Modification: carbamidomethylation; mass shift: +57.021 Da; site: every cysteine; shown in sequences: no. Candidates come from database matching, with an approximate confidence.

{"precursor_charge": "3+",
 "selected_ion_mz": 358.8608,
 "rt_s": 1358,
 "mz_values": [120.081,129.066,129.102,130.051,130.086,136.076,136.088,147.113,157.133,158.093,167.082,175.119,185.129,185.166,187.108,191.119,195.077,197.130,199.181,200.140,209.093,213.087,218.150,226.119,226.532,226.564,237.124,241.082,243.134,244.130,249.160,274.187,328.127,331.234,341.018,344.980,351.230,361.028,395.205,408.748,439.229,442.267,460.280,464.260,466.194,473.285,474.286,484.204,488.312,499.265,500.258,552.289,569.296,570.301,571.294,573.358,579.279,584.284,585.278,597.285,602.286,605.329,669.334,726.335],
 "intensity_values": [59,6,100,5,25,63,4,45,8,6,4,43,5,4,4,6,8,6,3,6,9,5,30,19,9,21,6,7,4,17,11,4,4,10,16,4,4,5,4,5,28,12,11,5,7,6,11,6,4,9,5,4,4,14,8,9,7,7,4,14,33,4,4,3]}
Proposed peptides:
- EEDKIELAK	near certain
Modified residues: none
Chemical formula: C46H79N11O18
Error: +0.1 ppm
Cleavages seen: 7 of 8
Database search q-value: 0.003
Protein: Phosphoglycerate kinase (pgk, A0ABX5QUW8)
Residues: 239-247
Protein's organism: Fervidobacterium changbaicum
Precursor neutral mass: 1073.561 Da
Residues whose order the peaks leave open: none
Fragment matches: 129.102: y1-H2O, 130.086: y1-NH3, 147.113: y1, 200.140: y2-H2O, 218.150: y2, 241.082: b2-H2O, 331.234: y3, 351.230: y6²⁺, 408.748: y7²⁺, 442.267: y4-H2O, 460.280: y4, 464.260: y8-H2O²⁺, 484.204: b4-H2O, 573.358: y5, 597.285: b5-H2O, 726.335: b6-H2O

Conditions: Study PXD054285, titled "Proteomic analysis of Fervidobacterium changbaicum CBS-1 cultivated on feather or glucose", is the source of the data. Sample origin: Fervidobacterium changbaicum. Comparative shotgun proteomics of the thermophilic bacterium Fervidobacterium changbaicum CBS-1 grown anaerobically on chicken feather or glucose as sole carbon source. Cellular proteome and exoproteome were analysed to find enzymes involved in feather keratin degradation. Sample details: strain: CBS-1; genome: CP026721. For digestion, trypsin was used. Instrument: Orbitrap Exploris 480.